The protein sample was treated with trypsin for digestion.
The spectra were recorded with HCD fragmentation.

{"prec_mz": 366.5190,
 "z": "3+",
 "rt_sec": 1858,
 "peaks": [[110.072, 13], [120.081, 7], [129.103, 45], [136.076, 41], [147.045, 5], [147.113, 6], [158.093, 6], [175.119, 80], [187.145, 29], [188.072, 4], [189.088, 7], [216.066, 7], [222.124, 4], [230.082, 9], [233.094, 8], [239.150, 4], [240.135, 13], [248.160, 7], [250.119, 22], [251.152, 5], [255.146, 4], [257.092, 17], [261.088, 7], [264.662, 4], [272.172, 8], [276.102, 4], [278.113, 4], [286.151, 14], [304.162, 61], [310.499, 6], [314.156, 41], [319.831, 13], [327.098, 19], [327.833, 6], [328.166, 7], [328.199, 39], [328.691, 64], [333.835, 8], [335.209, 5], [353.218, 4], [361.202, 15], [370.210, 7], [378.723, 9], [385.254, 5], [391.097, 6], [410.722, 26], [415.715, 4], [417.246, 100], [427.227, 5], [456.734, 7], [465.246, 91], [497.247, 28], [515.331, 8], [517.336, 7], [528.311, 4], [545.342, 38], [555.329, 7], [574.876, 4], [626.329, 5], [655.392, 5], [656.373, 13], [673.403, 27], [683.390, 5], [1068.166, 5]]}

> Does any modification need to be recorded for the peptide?
Yes, it is modified: oxidation on M3.

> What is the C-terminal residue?
Arginine, R.

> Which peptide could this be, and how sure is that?
NYM[Oxidation]QKLER (confidence 99%)

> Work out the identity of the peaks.
immonium Y at 136.08, y1-NH3 at 158.09, y1 at 175.12, a2 at 250.12, b2-NH3 at 261.09, y4-NH3 2+ at 264.66, int M[Oxidation]Q at 276.10, b2 at 278.11, y2-H2O at 286.15, y2 at 304.16, y5-H2O 2+ at 328.20, y5-NH3 2+ at 328.69, y6-CH4SO 2+ at 378.72, y6 2+ at 410.72, y3 at 417.25, y4-NH3 at 528.31, y4 at 545.34, y5-H2O at 655.39, y5-NH3 at 656.37, y5 at 673.40

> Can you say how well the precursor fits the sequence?
The m/z calculates to 366.5185, so the error is +1.5 ppm.

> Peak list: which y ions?
y1, y2, y3, y4, y5 and y6.